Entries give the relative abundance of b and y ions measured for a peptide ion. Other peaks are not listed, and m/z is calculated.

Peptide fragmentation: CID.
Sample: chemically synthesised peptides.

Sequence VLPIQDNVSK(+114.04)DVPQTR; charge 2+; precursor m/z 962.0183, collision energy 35
501.28 47 y4
551.36 1 b5
600.35 17 y5
666.38 1 b6
715.37 8 y6
750.87 2 y12++
780.43 1 b7
855.94 100 y14++
879.49 5 b8
912.48 3 y15++
1044.54 12 y8
1143.61 2 y9
1208.66 2 b10
1257.65 6 y10
1323.69 7 b11
1372.68 5 y11
1422.76 20 b12
1500.74 3 y12
1710.88 2 y14

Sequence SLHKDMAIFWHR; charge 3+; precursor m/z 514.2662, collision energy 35
156.59 3 y2++
175.12 9 y1
201.12 5 b2
233.64 3 b4++
249.63 5 y3++
312.18 20 y2
323.17 40 y4++
338.18 8 b3
356.68 4 b6++
379.71 18 y5++
392.19 23 b7++
415.23 7 y6++
448.74 44 b8++
466.28 9 b4
480.75 12 y7++
498.26 82 y3
522.27 9 b9++
538.26 7 y8++
581.30 8 b5
602.31 33 y9++
615.31 11 b10++
645.33 100 y4
670.84 75 y10++
683.84 17 b11++
712.34 6 b6
727.38 5 y11++
758.41 15 y5
783.38 26 b7
829.45 3 y6
896.47 18 b8
1043.53 3 b9
1075.51 2 y8

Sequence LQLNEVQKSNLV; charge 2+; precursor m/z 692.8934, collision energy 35
231.17 2 y2
242.15 6 b2
355.23 2 b3
432.25 2 y4
458.76 2 y8++
469.28 7 b4
477.27 5 b8++
520.79 3 b9++
560.34 13 y5
572.32 4 y10++
577.81 29 b10++
598.32 9 b5
634.35 100 b11++
636.35 4 y11++
697.39 2 b6
787.47 6 y7
825.45 11 b7
916.51 4 y8
953.54 5 b8
1030.55 6 y9
1040.57 6 b9
1143.64 10 y10
1154.62 8 b10

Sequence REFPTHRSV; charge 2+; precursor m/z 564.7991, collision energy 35
286.15 21 b2
348.69 5 y6++
361.22 11 y3
384.69 11 b6++
433.22 32 b3
462.74 100 b7++
486.75 11 y8++
498.28 21 y4
506.26 95 b8++
631.32 21 b5
696.38 37 y6
768.38 26 b6
843.45 58 y7
972.49 32 y8

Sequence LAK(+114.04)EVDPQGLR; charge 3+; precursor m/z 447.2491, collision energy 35
175.12 1 y1
185.13 7 b2
285.67 100 y5++
328.19 2 b5++
343.19 12 y6++
345.22 17 y3
385.71 42 b6++
392.72 2 y7++
427.27 3 b3
434.23 2 b7++
457.24 1 y8++
473.28 7 y4
498.26 9 b8++
556.31 4 b4
570.34 39 y5
578.31 75 y9++
613.83 15 y10++
655.38 6 b5
685.36 4 y6
770.40 30 b6

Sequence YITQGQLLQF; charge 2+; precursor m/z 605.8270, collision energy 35
277.15 18 b2
294.14 27 y2
378.20 8 b3
407.23 25 y3
506.26 17 b4
520.31 88 y4
563.28 6 b5
648.37 3 y5
691.34 100 b6
705.39 9 y6
804.43 40 b7
833.45 9 y7
917.51 45 b8
934.50 3 y8
1045.57 40 b9
1047.58 1 y9

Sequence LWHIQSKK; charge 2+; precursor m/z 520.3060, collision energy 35
275.21 3 y2
300.17 25 b2
362.24 36 y3
370.72 75 y6++
383.21 7 b6++
437.23 43 b3
447.25 11 b7++
463.76 51 y7++
490.30 28 y4
550.31 11 b4
603.38 43 y5
678.37 13 b5
740.44 100 y6
765.40 10 b6
893.50 28 b7
926.52 2 y7